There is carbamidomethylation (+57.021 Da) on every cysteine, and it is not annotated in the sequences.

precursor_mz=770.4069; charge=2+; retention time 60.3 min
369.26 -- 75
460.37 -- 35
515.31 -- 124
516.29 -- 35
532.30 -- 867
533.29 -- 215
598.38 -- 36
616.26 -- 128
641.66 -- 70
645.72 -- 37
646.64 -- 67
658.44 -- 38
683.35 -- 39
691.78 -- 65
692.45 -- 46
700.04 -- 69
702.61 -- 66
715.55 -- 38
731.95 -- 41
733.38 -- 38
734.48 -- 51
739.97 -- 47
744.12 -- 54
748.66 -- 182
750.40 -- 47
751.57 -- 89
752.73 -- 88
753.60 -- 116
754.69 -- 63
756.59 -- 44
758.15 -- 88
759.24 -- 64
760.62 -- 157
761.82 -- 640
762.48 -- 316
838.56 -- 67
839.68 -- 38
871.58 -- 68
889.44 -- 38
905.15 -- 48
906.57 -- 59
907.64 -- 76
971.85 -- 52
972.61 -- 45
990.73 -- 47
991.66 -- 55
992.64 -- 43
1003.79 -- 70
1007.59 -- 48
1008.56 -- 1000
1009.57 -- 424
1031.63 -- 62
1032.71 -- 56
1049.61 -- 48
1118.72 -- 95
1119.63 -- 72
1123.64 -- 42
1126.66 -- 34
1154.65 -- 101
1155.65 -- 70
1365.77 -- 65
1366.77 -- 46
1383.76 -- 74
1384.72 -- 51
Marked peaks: 533.29 = y4+; 838.56 = y7+ +GFT; 1008.56 = y9+ +AV; 1123.64 = y10+ +D; 1383.76 = y12+ +IF; 692.45 = y12++; 532.30 = b4+; 906.57 = b8+; 1007.59 = b9+ +T; 1154.65 = b10+ +F; 369.26 = y3-NH3+; 616.26 = y5-H2O+; 889.44 = b8-NH3+; 1126.66 = a10+; 515.31 = b4-NH3+ or y4-H2O+; 761.82 = precursor-H2O++; 839.68 = y7+ isotope; 1009.57 = y9+ isotope; 1155.65 = b10+ isotope; 1384.72 = y12+ isotope
Call: RIFDAVGFTFPNR
Confidence: very strong, 99%
Next best: none close
Molecular formula: C72H106N20O18
Precursor error: -0.1 ppm
Intensity explained: 58%
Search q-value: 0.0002
Protein: Neurochondrin (Ncdn, Q9Z0E0)
Protein positions: 75-87
Measured neutral mass: 1538.799 Da

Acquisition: The sample was taken from Mus musculus. Sample conditions: run type: fraction series; material: brain; extract: whole proteome, in-gel tryptic digest; fraction: 6. The peptides come from proteins digested with trypsin. Spectra were acquired by CID fragmentation; the instrument was LTQ Orbitrap. Fragments were measured at unit resolution, so match them within 0.5 m/z.